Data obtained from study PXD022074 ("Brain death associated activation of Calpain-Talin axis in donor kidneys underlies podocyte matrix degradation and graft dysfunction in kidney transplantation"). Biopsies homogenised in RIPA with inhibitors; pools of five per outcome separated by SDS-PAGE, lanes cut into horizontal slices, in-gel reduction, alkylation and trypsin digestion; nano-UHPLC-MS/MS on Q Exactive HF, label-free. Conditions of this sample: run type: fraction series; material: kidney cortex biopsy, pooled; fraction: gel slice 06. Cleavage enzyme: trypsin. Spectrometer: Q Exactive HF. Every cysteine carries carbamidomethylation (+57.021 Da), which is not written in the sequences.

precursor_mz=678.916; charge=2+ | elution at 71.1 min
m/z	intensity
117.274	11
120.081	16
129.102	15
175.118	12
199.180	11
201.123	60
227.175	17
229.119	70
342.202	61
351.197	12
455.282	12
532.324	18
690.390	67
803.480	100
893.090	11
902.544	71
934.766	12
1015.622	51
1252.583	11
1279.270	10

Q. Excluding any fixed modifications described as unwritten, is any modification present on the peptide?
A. None.

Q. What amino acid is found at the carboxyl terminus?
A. Arginine, R.

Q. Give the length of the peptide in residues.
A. It contains 12 residues.

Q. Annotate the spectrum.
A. 175.118 y1, 532.324 y4, 690.390 y6, 803.480 y7, 902.544 y8, 1015.622 y9, 229.119 b2, 342.202 b3, 455.282 b4, 201.123 a2, 199.180 int IL-28, 227.175 int IL, 120.081 Imm-F

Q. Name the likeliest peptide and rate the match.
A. EVILVLSAPFLR 99%